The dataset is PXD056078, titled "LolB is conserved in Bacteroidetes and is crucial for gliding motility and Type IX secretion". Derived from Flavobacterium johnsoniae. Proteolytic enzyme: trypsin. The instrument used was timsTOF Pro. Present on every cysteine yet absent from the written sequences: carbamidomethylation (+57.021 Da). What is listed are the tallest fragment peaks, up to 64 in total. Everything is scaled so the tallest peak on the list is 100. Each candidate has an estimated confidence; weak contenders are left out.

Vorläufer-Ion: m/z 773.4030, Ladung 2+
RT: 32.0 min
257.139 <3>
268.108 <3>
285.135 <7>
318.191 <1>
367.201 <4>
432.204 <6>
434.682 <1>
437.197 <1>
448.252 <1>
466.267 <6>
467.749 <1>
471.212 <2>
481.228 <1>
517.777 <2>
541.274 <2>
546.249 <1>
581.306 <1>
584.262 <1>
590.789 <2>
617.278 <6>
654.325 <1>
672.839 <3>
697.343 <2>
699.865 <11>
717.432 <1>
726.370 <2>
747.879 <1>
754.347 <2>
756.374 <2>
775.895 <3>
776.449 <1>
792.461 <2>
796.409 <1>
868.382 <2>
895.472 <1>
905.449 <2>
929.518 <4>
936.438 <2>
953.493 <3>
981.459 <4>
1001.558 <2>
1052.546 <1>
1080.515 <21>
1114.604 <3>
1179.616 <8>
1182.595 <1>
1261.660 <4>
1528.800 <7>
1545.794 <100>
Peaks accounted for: 367.201 [y3+] | 466.267 [y4+] | 792.461 [y7+] | 929.518 [y8+] | 1114.604 [y10+] | 1261.660 [y11+] | 699.865 [y12++] | 285.135 [b2+] | 432.204 [b3+] | 546.249 [b4+] | 617.278 [b5+] | 754.347 [b6+] | 868.382 [b7+] | 981.459 [b8+] | 1179.616 [b10+] | 581.306 [b10-H2O++] | 257.139 [a2+] | 1545.794 [p+]
Peptide candidates:
1. FHFNAHNLVVYGK	0.99
Formula: C74H104N20O17
Theoretical neutral mass: 1544.7888 Da
Precursor error: +1.7 ppm
Backbone bonds with an ion: 10 of 12
Measured neutral mass: 1544.791 Da
Residues the ladder does not order: Y11-K13